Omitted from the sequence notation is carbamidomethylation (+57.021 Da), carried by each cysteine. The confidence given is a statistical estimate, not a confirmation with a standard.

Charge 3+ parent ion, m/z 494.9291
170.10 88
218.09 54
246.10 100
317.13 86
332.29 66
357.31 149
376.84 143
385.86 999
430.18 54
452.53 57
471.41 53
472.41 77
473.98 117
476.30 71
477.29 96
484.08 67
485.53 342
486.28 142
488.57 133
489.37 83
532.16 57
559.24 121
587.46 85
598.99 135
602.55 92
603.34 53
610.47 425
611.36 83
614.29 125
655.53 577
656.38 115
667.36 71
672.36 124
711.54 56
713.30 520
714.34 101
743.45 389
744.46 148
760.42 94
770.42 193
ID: CGVPEAVPALTVNR (0.90)
Mods: only the fixed ones | Mass error: -0.4 ppm | Cleavages seen: 4 of 13 | Order taken from the database: C1-G2, P4-A6, P8-R14
Interpreted peaks: y7 770.42, y7++ 385.86, b2 218.09, b3 317.13, b6 614.29, b7 713.30, b7++ 357.31, y7-H2O++ 376.84, b7 M+1 714.34

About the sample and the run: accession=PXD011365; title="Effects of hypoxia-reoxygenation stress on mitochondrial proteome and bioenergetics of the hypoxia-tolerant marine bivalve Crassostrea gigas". The biological source of the sample is Magallana gigas. Experimental condition: material: gill mitochondria; extract: phosphoprotein-enriched mitochondrial proteins. Proteins were subjected to digestion with trypsin. Peptides were fragmented with CID. Expect fragment mass errors of up to 0.5 m/z.